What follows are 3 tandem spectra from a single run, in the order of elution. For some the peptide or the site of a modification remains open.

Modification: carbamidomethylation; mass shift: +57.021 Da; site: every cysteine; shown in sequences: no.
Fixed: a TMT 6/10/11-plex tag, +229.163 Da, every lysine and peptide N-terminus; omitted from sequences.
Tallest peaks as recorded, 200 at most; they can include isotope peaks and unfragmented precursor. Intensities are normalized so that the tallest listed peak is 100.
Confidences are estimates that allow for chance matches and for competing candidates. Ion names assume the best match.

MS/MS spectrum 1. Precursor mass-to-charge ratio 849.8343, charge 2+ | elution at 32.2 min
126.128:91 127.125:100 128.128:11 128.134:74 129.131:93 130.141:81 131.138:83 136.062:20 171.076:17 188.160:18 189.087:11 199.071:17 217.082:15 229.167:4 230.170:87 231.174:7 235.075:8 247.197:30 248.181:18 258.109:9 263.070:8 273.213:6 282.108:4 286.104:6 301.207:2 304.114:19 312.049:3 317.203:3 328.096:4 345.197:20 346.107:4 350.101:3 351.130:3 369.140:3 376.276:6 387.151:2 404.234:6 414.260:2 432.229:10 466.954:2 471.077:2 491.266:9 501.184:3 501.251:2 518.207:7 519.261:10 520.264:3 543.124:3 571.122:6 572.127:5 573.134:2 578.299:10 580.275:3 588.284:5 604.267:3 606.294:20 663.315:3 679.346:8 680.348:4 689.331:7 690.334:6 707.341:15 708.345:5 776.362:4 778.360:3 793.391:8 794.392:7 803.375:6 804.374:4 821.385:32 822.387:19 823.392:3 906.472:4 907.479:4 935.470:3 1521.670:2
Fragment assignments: 126.128 (reporter); 127.125 (reporter); 128.128 (reporter); 128.134 (reporter); 129.131 (reporter); 130.141 (reporter); 131.138 (reporter); 189.087 (y2-H3PO4); 230.170 (tag ion); 231.174 (tag ion isotope); 304.114 (y3-H3PO4); 317.203 (a1); 345.197 (b1); 350.101 (int. SM[+15.9949]D); 404.234 (a2); 432.229 (b2); 491.266 (a3); 501.251 (b3-H2O); 519.261 (b3); 520.264 (b3 isotope); 578.299 (a4); 588.284 (b4-H2O); 606.294 (b4); 679.346 (a5); 680.348 (a5 isotope); 689.331 (b5-H2O); 690.334 (b5-H2O isotope); 707.341 (b5); 708.345 (b5 isotope); 793.391 (a6); 794.392 (a6 isotope); 803.375 (b6-H2O); 804.374 (b6-H2O isotope); 821.385 (b6); 822.387 (b6 isotope); 823.392 (b6 2nd isotope)
Call: DSSSTNLESM[+15.9949]DTS[+79.9663] (confidence 60%) / DSSSTNLESM[+15.9949]DT[+79.9663]S (confidence 20%) / DSSSTNLES[+79.9663]M[+15.9949]DTS (confidence 20%)
Protein match: Cullin-associated NEDD8-dissociated protein 1 (CAND1, Q86VP6)
Species: Homo sapiens

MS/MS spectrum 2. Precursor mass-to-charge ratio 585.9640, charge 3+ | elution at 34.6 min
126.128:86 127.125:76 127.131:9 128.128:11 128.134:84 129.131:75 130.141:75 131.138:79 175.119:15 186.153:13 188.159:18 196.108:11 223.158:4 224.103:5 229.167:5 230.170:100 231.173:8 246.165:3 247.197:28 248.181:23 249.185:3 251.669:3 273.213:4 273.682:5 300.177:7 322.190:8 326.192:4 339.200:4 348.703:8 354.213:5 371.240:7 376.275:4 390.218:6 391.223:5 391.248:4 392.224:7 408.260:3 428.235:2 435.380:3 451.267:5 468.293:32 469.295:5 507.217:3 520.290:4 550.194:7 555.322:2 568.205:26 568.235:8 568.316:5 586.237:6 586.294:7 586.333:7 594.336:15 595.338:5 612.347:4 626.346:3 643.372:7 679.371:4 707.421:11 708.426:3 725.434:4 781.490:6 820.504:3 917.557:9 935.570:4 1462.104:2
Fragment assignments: 126.128 (reporter); 127.125 (reporter); 127.131 (reporter); 128.128 (reporter); 128.134 (reporter); 129.131 (reporter); 130.141 (reporter); 131.138 (reporter); 175.119 (y1); 230.170 (tag ion); 231.173 (tag ion isotope); 322.190 (b4-H3PO4++); 354.213 (y3-NH3); 371.240 (y3); 451.267 (y4-NH3); 468.293 (y4); 469.295 (y4 isotope); 594.336 (y6-H3PO4); 595.338 (y6-H3PO4 isotope); 643.372 (b4-H3PO4); 707.421 (y7-H3PO4); 708.426 (y7-H3PO4 isotope); 820.504 (y8-H3PO4); 917.557 (y9-H3PO4)
Call: RSTS[+79.9663]PIIGS[+79.9663]PPVR (confidence 75%) / RS[+79.9663]TSPIIGS[+79.9663]PPVR (confidence 10%) / RST[+79.9663]SPIIGS[+79.9663]PPVR (confidence 5%)
Protein match: Protein PAT1 homolog 1 (PATL1, Q86TB9)
Species: Homo sapiens

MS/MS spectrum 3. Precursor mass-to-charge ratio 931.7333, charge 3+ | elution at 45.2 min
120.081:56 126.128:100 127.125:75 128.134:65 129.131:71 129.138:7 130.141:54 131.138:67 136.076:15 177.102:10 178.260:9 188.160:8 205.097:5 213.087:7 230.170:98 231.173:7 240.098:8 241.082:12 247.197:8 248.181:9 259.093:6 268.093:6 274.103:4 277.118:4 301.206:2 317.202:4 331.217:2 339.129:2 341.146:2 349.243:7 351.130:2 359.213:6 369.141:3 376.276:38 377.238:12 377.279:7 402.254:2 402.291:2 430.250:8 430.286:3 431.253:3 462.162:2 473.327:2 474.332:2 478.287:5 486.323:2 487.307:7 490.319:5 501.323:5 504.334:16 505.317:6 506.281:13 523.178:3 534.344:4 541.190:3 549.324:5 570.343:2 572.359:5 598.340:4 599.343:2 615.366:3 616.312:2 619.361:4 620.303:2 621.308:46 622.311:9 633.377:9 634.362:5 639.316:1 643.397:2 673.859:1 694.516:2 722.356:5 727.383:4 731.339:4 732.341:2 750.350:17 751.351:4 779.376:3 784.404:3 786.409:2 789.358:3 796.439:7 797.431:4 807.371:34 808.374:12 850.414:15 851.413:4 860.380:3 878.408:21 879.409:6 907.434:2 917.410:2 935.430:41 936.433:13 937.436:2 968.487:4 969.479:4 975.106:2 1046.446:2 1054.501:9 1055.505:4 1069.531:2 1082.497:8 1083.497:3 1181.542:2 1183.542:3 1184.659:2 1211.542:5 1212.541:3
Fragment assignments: 120.081 (imm(F)); 126.128 (reporter); 127.125 (reporter); 128.134 (reporter); 129.131 (reporter); 129.138 (reporter); 130.141 (reporter); 131.138 (reporter); 136.076 (imm(Y)); 177.102 (int. GF-CO); 205.097 (int. GF); 230.170 (tag ion); 231.173 (tag ion isotope); 241.082 (int. EE-H2O); 259.093 (int. EE); 277.118 (int. FE); 349.243 (a1); 376.276 (y1); 377.238 (b1); 377.279 (y1 isotope); 478.287 (a2); 487.307 (y2-H2O); 505.317 (y2); 506.281 (b2); 621.308 (b3); 622.311 (b3 isotope); 634.362 (y3); 722.356 (a4); 750.350 (b4); 751.351 (b4 isotope); 779.376 (a5); 789.358 (b5-H2O); 797.431 (y4); 807.371 (b5); 808.374 (b5 isotope); 850.414 (a6); 851.413 (a6 isotope); 878.408 (b6); 879.409 (b6 isotope); 907.434 (a7); 935.430 (b7); 936.433 (b7 isotope); 937.436 (b7 2nd isotope); 1054.501 (a8); 1055.505 (a8 isotope); 1082.497 (b8); 1083.497 (b8 isotope); 1181.542 (y8-H3PO4); 1183.542 (a9); 1211.542 (b9); 1212.541 (b9 isotope)
Call: FEDEGAGFEESSET[+79.9663]GDYEEK (confidence 30%) / FEDEGAGFEES[+79.9663]SETGDYEEK (confidence 30%) / FEDEGAGFEESS[+79.9663]ETGDYEEK (confidence 30%)
Protein match: Microtubule-associated protein 1B (MAP1B, P46821)
Species: Homo sapiens

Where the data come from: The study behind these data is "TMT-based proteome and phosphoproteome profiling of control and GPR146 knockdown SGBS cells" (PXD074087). The biological material was derived from Homo sapiens. The study asks how the orphan receptor GPR146 shapes protein abundance and phosphorylation signalling in human SGBS preadipocytes. Control and GPR146 knockdown cells (three replicates each) were multiplexed with TMT6plex and analysed as total proteome input and as TiO2-enriched phosphopeptides, each fractionated by high-pH reversed phase. The sample: strain: SGBS; material: preadipocyte cells; extract: TiO2-enriched phosphopeptides; multiplexed conditions: control and GPR146 knockdown, 3 replicates each. The proteins were cleaved with trypsin. Fragmentation was carried out by HCD, with Orbitrap Fusion Lumos as the instrument.